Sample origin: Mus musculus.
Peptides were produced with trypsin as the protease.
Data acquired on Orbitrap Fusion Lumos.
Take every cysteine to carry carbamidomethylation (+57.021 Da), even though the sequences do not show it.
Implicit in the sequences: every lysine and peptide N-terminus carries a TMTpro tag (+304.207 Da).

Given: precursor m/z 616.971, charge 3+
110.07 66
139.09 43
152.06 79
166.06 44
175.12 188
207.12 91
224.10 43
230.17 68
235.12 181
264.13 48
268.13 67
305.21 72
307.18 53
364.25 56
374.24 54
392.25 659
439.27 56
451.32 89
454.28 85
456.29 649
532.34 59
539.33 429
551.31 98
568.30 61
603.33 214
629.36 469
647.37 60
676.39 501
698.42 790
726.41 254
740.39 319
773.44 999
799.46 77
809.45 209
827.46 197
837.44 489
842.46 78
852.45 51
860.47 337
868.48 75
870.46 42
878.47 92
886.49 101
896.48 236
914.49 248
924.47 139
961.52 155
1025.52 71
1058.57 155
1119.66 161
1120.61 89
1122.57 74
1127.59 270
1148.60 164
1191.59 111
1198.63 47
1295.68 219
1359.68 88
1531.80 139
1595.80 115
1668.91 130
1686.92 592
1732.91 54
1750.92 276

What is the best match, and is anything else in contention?
SPAS(+79.97)PTSPHM(+15.99)PALR (very high)

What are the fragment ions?
175.12 (y1), 456.29 (y4), 603.33 (y5), 740.39 (y6), 837.44 (y7), 924.47 (y8), 1025.52 (y9), 1122.57 (y10), 392.25 (b1), 439.27 (y4-NH3), 539.33 (y5-CH4SO), 676.39 (y6-CH4SO), 773.44 (y7-CH4SO), 860.47 (y8-CH4SO), 961.52 (y9-CH4SO), 1058.57 (y10-CH4SO), 1191.59 (y11-H3PO4), 1359.68 (y13-H3PO4), 629.36 (b4-H3PO4), 726.41 (b5-H3PO4), 827.46 (b6-H3PO4), 914.49 (b7-H3PO4), 1148.60 (b9-H3PO4), 364.25 (a1), 532.34 (a3), 110.07 (imm. H), 305.21 (whole tag)

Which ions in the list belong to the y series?
y1, y4, y5, y6, y7, y8, y9 and y10.

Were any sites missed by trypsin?
There are none.